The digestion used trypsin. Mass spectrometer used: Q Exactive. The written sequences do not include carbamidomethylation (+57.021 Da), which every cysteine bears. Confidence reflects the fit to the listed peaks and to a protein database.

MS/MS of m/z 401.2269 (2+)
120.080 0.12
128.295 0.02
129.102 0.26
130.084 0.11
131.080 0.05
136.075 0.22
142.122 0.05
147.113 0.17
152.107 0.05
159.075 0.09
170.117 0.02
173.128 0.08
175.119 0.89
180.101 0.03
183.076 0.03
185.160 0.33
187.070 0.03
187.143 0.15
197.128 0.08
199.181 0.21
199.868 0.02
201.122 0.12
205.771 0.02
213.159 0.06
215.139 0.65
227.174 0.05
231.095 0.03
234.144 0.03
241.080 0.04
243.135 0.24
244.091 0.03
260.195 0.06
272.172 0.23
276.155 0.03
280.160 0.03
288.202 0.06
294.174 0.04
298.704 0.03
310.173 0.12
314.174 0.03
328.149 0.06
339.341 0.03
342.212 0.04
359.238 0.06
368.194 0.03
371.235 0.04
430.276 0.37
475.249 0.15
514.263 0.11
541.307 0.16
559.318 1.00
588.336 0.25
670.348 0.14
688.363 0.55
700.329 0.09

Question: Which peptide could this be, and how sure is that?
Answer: LEEAALR
P(correct): 0.99
Other contenders: nothing close

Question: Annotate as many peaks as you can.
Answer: 175.119 is y1 | 215.139 is a2 | 243.135 is b2 | 280.160 is y5 2+ | 288.202 is y2 | 342.212 is y3-NH3 | 359.238 is y3 | 430.276 is y4 | 541.307 is y5-H2O | 559.318 is y5 | 670.348 is y6-H2O | 688.363 is y6

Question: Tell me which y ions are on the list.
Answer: y1, y2, y3, y4, y5 and y6.

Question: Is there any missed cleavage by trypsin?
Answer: Missed cleavages: none.

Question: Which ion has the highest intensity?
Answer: The ion y5 gives the peak at m/z 559.318; it corresponds to the last 5 residues (EAALR), charge 1+.